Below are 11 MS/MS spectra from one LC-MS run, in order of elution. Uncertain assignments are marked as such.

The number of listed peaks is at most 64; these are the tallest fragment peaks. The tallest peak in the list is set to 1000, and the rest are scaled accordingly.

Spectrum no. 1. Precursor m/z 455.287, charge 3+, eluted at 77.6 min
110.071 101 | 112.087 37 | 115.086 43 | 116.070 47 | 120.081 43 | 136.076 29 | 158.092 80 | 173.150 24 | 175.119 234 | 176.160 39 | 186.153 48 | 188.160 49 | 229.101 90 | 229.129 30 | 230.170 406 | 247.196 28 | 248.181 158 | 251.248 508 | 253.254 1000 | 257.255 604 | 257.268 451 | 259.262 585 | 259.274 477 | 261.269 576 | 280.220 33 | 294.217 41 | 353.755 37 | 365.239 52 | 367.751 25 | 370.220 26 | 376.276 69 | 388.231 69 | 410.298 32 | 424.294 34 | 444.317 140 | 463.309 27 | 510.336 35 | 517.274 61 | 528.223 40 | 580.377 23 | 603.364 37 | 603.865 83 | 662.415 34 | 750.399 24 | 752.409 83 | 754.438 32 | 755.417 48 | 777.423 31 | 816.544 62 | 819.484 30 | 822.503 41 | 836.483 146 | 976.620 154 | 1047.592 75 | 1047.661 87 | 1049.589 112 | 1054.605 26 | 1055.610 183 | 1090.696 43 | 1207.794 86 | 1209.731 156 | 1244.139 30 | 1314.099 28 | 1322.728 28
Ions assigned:
112.087	immonium R-NH3
120.081	immonium F
158.092	y1-NH3
175.119	y1
229.129	y2-NH3
230.170	whole tag
294.217	b1^2
367.751	b2^2
370.220	y4-H2O
388.231	y4
424.294	b3^2
517.274	y5
777.423	y7
976.620	b4
1047.661	b5
Call: [+229.1629]-K[+229.1629]FIEAAAR
Estimated probability: 0.90

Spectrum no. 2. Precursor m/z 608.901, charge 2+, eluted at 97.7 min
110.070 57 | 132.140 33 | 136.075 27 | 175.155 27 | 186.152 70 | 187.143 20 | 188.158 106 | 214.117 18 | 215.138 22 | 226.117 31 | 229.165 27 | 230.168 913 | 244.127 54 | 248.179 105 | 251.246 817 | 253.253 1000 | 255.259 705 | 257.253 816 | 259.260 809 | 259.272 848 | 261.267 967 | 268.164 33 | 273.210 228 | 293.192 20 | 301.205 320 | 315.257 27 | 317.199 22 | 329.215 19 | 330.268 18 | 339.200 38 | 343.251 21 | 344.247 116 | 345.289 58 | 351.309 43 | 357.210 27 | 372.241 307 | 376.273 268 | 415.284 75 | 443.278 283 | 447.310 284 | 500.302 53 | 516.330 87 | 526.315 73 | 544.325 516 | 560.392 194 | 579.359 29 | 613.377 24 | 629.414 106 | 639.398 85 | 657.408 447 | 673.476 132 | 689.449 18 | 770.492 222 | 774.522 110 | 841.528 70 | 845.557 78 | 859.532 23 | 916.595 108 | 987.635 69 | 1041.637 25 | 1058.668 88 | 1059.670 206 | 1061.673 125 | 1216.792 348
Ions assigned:
226.117	int. AAT-H2O
230.168	whole tag
244.127	int. AAT
273.210	a1
301.205	b1
344.247	a2
357.210	int. AATL
372.241	b2
376.273	y1
415.284	a3
443.278	b3
447.310	y2
516.330	a4
526.315	b4-H2O
544.325	b4
560.392	y3
629.414	a5
639.398	b5-H2O
657.408	b5
673.476	y4
770.492	b6
774.522	y5
841.528	b7
845.557	y6
916.595	y7
1216.792	precursor
Call: [+229.1629]-AAATLIAK[+229.1629]
Estimated probability: 0.99

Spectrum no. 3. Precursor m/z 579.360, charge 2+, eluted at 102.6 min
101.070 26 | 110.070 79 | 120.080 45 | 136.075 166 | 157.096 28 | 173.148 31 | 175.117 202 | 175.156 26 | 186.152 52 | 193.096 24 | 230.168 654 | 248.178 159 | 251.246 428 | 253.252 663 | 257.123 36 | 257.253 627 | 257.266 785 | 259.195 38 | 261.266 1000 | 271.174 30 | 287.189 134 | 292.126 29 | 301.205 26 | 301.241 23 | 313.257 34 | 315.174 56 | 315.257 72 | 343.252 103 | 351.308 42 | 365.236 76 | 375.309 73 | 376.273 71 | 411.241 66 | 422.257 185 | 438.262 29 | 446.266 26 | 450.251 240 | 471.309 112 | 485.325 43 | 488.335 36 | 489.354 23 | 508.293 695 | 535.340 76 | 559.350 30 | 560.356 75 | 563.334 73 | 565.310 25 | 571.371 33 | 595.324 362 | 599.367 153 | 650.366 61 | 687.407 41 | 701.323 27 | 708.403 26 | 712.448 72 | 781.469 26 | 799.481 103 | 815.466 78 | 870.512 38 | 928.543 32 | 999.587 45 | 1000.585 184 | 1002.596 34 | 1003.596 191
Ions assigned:
101.070	immonium Q
175.117	y1
230.168	whole tag
271.174	y2-NH3
315.257	a1
343.252	b1
446.266	y4
471.309	b2
559.350	y5
571.371	a3
599.367	b3
687.407	y6
712.448	b4
781.469	b5-H2O
799.481	b5
815.466	y7
870.512	b6
Call: [+229.1629]-LQQLSAIR
Estimated probability: 0.90

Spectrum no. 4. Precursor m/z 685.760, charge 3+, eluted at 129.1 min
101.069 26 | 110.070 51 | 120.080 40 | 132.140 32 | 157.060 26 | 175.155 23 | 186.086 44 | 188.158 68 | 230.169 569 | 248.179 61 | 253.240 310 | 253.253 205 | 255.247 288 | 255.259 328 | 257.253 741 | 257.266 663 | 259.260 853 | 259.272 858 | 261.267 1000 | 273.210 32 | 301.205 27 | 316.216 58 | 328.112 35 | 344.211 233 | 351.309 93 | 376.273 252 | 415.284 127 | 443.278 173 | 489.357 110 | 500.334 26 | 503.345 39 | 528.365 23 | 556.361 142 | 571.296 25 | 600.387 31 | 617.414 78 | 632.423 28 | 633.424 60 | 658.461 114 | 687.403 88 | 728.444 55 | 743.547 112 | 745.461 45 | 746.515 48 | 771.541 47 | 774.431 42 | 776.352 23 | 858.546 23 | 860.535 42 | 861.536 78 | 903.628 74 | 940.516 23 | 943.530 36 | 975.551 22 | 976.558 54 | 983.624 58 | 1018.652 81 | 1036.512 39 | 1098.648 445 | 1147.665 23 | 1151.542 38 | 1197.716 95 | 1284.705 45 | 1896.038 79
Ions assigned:
101.069	immonium Q
230.169	whole tag
273.210	a1
301.205	b1
376.273	y1
489.357	y2
600.387	y3-NH3
617.414	y3
658.461	b2
728.444	y4-NH3
743.547	a3
771.541	b3
983.624	b5
1098.648	b6
1197.716	b7
Call: [+229.1629]-AK[+229.1629]IPDDVLQQLK[+229.1629]
Estimated probability: 0.99

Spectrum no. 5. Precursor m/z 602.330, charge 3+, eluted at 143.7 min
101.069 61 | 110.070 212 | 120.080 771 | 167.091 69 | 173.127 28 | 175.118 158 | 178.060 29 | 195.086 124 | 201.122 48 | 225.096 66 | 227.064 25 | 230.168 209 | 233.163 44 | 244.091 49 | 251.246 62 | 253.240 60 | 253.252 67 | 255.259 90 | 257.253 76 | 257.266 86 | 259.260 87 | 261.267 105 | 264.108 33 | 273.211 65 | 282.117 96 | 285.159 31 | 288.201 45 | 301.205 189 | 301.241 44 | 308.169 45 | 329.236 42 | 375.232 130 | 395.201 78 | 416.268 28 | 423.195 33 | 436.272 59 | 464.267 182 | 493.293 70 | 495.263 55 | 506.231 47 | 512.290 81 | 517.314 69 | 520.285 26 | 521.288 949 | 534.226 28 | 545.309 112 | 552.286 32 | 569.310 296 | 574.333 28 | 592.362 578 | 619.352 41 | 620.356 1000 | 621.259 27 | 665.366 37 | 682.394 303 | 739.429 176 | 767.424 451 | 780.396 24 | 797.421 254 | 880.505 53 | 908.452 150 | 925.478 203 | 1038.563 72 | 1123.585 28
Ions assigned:
101.069	immonium Q
110.070	immonium H
120.080	immonium F
167.091	int. GH-CO
173.127	int. SL-CO
175.118	y1
195.086	int. GH
201.122	int. SL
225.096	int. HS
230.168	whole tag
244.091	int. QD
264.108	int. GHS-H2O
273.211	a1
282.117	int. GHS
285.159	y5^2
288.201	y2
301.205	b1
308.169	int. LGH
375.232	y3
395.201	int. LGHS
423.195	int. DLGH
436.272	a2
464.267	b2
493.293	a3
495.263	y4-NH3
512.290	y4
521.288	b3
552.286	y5-NH3
569.310	y5
592.362	a4
620.356	b4
665.366	y6-NH3
682.394	y6
739.429	a5
767.424	b5
780.396	y7-NH3
797.421	y7
880.505	b6
908.452	y8-NH3
925.478	y8
1038.563	y9
1123.585	b8
Call: [+229.1629]-AYGVFLQDLGHSLR
Estimated probability: 0.99

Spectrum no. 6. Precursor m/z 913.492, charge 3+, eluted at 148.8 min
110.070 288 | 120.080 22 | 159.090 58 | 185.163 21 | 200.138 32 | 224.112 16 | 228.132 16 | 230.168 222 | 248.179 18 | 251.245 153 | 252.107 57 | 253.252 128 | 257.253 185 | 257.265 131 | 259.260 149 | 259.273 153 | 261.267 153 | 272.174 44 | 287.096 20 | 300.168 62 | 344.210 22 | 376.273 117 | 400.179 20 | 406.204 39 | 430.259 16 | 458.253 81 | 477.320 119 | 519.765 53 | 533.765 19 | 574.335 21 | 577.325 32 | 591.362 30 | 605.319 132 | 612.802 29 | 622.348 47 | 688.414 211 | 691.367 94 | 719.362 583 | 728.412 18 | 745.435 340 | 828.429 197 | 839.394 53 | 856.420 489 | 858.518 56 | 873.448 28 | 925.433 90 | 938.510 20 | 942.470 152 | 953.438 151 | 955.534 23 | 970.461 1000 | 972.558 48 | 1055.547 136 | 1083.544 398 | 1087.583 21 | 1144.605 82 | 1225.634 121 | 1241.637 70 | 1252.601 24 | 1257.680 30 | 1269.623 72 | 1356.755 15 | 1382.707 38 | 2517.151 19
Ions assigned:
110.070	immonium H
120.080	immonium F
159.090	immonium W
200.138	int. NI-CO
224.112	int. NH-CO
228.132	int. NI
230.168	whole tag
252.107	int. NH
272.174	int. IW-CO
287.096	int. GDN
300.168	int. IW
344.210	b1
376.273	y1
400.179	int. IGDN
430.259	a2
458.253	b2
477.320	y2
533.765	b7-NH3^2
574.335	y3-NH3
577.325	a3
591.362	y3
605.319	b3
688.414	y4
691.367	a4
719.362	b4
728.412	y5-NH3
745.435	y5
828.429	a5
839.394	b5-NH3
856.420	b5
858.518	y6
942.470	a6
953.438	b6-NH3
955.534	y7-NH3
970.461	b6
972.558	y7
1055.547	a7
1083.544	b7
1087.583	y8
1144.605	y9
1252.601	b8-NH3
1257.680	y10
1269.623	b8
1356.755	y11
1382.707	b9
Call: [+229.1629]-NNFNHNIWIVIGDNLGPNTK[+229.1629]
Estimated probability: 0.99

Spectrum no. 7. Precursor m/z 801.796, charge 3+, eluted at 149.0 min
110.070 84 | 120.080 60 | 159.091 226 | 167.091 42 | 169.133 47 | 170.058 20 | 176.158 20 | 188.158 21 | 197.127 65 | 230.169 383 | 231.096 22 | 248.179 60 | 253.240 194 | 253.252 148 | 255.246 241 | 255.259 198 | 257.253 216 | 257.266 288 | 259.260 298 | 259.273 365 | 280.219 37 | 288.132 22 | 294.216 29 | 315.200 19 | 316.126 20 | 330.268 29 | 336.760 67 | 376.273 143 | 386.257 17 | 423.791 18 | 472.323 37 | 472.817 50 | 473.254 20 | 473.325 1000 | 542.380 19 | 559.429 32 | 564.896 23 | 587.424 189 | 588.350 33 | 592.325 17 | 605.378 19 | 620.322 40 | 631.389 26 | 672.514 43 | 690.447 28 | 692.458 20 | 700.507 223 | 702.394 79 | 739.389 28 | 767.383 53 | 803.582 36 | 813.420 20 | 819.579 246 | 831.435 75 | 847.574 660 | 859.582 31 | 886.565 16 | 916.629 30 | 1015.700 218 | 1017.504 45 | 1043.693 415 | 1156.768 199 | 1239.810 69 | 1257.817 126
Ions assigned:
120.080	immonium F
159.091	immonium W
169.133	int. PV-CO
197.127	int. PV
230.169	whole tag
231.096	int. TE
288.132	int. EW-CO
294.216	b1^2
316.126	int. EW
376.273	y1
472.817	b4^2
473.325	y2
559.429	a1
587.424	b1
588.350	y3
672.514	a2
700.507	b2
702.394	y4
813.420	y5-H2O
819.579	a3
831.435	y5
847.574	b3
1015.700	a5
1017.504	y6
1043.693	b5
1156.768	b6
1239.810	b7-H2O
1257.817	b7
Call: [+229.1629]-K[+229.1629]IFPVLTEWENDPK[+229.1629]
Estimated probability: 0.99

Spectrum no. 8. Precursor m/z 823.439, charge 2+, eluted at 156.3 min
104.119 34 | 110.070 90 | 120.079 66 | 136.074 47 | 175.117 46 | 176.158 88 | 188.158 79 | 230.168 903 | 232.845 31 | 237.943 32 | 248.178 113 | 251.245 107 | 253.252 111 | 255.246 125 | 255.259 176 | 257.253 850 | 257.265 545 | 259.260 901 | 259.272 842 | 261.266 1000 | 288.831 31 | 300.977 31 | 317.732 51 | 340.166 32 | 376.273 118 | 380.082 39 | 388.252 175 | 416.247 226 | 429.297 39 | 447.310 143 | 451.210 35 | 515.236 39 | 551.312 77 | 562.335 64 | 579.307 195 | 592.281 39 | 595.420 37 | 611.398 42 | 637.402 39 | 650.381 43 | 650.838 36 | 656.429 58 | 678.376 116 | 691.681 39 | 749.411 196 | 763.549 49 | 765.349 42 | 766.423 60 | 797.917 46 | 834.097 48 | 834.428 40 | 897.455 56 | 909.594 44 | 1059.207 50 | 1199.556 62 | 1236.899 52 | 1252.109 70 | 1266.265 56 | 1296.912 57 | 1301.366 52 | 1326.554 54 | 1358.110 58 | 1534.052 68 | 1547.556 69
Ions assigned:
120.079	immonium F
136.074	immonium Y
230.168	whole tag
376.273	y1
388.252	a1
416.247	b1
429.297	y2-H2O
447.310	y2
551.312	a2
562.335	y3
579.307	b2
650.381	a3
678.376	b3
749.411	b4
766.423	y5
897.455	y6
1199.556	b8
Call: [+229.1629]-WYVAMGFDAK[+229.1629]
Estimated probability: 0.99

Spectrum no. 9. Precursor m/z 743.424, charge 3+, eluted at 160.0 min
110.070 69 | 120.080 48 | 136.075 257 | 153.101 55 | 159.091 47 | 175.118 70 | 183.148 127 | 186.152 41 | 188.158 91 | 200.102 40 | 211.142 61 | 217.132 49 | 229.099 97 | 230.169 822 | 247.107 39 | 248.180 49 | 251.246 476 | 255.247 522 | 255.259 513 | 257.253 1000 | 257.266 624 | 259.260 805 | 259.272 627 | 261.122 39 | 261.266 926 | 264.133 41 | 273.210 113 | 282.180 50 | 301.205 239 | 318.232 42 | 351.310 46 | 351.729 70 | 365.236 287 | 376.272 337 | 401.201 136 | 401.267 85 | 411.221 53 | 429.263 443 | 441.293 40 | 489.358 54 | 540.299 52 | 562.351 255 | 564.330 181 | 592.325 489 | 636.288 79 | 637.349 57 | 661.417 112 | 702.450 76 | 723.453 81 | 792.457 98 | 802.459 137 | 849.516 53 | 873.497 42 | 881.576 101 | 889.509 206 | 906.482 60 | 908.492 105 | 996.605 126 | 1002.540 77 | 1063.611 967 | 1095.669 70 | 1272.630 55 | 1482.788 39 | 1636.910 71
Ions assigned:
120.080	immonium F
136.075	immonium Y
159.091	immonium W
230.169	whole tag
351.729	b2^2
376.272	y1
562.351	y2
661.417	y3
702.450	b2
792.457	y4
849.516	b3
889.509	y5
1063.611	b5
Call: [+229.1629]-K[+229.1629]DFVDIYPMVWK[+229.1629]
Estimated probability: 0.99

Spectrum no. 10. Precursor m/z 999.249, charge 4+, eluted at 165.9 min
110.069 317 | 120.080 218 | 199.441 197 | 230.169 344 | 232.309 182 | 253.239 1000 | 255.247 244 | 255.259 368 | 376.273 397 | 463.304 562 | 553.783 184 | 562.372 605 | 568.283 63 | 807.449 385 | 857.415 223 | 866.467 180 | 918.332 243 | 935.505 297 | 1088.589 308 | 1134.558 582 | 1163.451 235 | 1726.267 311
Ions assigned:
110.069	immonium H
120.080	immonium F
230.169	whole tag
376.273	y1
463.304	y2
562.372	y3
807.449	y5
866.467	b7
935.505	y6
1088.589	y8-NH3
1134.558	b9
Call: [+229.1629]-SGAIHGNMHILGYSTNVMEVGFNTEGLQNMVSK[+229.1629]
Estimated probability: 0.60

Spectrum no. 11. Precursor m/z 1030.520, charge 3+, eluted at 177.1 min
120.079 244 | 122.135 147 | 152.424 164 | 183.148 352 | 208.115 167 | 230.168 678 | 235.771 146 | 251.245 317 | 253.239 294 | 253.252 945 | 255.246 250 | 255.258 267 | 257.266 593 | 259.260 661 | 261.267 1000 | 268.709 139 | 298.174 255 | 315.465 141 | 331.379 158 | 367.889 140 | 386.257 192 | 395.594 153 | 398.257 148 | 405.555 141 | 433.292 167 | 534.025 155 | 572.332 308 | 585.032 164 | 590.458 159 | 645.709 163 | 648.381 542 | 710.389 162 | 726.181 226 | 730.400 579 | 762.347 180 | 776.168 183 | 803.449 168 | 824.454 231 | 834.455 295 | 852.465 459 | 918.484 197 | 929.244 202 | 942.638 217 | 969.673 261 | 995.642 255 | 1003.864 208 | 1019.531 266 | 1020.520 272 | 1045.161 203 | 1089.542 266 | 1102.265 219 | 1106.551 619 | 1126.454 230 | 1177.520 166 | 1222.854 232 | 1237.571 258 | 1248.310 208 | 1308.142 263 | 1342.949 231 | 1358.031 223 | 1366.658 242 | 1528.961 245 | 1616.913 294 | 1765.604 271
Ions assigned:
120.079	immonium F
230.168	whole tag
298.174	int. PLS
386.257	b2
433.292	y2
572.332	b3
648.381	y5
730.400	b5
834.455	y7-H2O
852.465	y7
918.484	b7
1019.531	b8
1106.551	b9
1237.571	b10
Call: [+229.1629]-VGWSASTTSMQLGEEPLSFGFGGTGK[+229.1629]
Estimated probability: 0.90

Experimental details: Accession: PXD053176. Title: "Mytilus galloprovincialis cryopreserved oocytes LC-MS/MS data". The analysed material came from Mytilus galloprovincialis. The sample: material: oocytes; multiplexed conditions: seawater control, DMSO 1.5 M, ethylene glycol 1.5 M, each cryoprotectant with flash freezing or monitored slow freezing; fraction: 7. Digestion protease: trypsin. Spectra from LTQ Orbitrap Elite.